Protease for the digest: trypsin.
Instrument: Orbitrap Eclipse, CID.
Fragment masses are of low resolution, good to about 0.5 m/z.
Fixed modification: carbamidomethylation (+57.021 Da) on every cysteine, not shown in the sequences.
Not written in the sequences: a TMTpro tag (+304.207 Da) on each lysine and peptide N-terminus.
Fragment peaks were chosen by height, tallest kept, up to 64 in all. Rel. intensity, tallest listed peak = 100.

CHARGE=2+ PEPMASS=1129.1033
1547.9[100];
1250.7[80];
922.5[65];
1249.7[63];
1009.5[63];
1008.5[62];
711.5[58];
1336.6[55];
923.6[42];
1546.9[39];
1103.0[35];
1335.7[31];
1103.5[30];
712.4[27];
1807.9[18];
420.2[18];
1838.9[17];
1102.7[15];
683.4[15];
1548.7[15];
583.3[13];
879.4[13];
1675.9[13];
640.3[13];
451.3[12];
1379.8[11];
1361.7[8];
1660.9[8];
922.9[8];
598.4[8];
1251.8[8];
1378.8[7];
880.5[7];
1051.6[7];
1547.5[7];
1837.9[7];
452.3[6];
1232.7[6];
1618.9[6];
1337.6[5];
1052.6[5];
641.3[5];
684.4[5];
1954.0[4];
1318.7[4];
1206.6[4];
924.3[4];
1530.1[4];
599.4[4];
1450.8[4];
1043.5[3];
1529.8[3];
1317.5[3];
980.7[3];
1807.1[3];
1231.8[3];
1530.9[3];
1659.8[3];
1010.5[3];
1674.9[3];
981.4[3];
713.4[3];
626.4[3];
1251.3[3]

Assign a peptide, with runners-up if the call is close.
DYGAPAEPTEPNLFK
Conf.: 0.99
Also possible: none

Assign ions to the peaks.
b1 (420.2) | y1 (451.3) | b2 (583.3) | y2 (598.4) | y2 isotope (599.4) | b3 (640.3) | b3 isotope (641.3) | a4 (683.4) | y3 (711.5) | y3 isotope (712.4) | b6 (879.4) | b6 isotope (880.5) | y5 (922.5) | b7 (1008.5) | y6 (1051.6) | y6 isotope (1052.6) | b9 (1206.6) | y8-H2O (1231.8) | y8-NH3 (1232.7) | y8 (1249.7) | b10-H2O (1317.5) | b10 (1335.7) | y9-NH3 (1361.7) | y9 (1378.8) | y11 (1546.9) | b13 (1659.8) | y13 (1674.9) | b14 (1807.1) | y14 (1837.9)

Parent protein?
Aminopeptidase N (KY5_1178, A0A291Q3X4), residues 394 to 408.